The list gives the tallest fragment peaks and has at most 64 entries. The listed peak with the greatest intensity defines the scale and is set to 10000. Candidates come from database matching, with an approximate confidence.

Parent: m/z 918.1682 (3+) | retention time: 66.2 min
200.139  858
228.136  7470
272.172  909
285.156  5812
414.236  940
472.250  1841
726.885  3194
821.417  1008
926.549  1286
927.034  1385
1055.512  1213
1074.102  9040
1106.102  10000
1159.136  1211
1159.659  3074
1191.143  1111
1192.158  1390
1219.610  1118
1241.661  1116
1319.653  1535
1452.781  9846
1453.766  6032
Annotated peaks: 272.172 [y2 +PR], 926.549 [y18^2], 1106.102 [y21^2 +PM[Oxidation]D], 1191.143 [y23^2 +GL], 1241.661 [y24^2 +T], 1074.102 [y21-CH4SO^2]
Candidate peptides:
  AAQTGLPM[Oxidation]DALVLSSPAFGLSALPRPR [low]
Precursor neutral mass: 2751.483 Da

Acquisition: The sample originates from Caulobacter vibrioides. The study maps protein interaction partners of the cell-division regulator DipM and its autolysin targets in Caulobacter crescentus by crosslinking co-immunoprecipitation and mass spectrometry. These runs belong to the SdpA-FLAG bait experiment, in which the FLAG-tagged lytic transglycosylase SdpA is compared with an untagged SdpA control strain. Experimental condition: strain: NA1000 derivative; material: cells; extract: anti-FLAG co-immunoprecipitation after formaldehyde crosslinking. Digestion of the proteins employed trypsin. The instrument was Q Exactive Plus, and the fragmentation method was HCD.